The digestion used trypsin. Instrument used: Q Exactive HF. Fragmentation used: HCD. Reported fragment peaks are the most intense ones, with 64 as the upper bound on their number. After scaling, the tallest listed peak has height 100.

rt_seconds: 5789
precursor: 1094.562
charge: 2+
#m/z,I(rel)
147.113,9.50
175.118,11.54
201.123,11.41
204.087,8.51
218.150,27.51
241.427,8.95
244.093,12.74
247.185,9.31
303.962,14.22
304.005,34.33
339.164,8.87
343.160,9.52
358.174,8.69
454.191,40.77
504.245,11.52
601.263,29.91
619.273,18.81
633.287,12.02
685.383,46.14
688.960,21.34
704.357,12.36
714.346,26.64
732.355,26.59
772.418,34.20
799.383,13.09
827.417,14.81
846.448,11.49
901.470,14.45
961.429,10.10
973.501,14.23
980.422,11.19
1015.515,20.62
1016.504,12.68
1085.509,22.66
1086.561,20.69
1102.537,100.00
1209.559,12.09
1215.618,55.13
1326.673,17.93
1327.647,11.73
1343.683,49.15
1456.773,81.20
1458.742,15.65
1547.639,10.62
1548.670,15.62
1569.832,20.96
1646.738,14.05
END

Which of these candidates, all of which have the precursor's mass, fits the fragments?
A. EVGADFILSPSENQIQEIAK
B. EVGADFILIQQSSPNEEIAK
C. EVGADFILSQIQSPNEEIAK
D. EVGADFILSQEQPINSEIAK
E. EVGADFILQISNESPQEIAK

EVGADFILQISNESPQEIAK, option E. Matched ions (b and y): 7 for A, 9 for B, 8 for C, 7 for D and 14 for E.

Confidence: 0.99
Ion assignments:
* 147.113 = y1 +K
* 218.150 = y2 +A
* 685.383 = y6
* 772.418 = y7 +S
* 901.470 = y8 +E
* 1015.515 = y9 +N
* 1102.537 = y10 +S
* 1215.618 = y11 +I
* 1343.683 = y12 +Q
* 1456.773 = y13 +L
* 1569.832 = y14 +I
* 619.273 = b6
* 732.355 = b7 +I
* 973.501 = b9 +LQ
* 1085.509 = y10-NH3
* 1326.673 = y12-NH3
* 339.164 = b4-H2O
* 454.191 = b5-H2O
* 601.263 = b6-H2O
* 714.346 = b7-H2O
* 827.417 = b8-H2O
* 201.123 = a2
* 704.357 = a7
* 244.093 = internal-NE
* 343.160 = internal-VGAD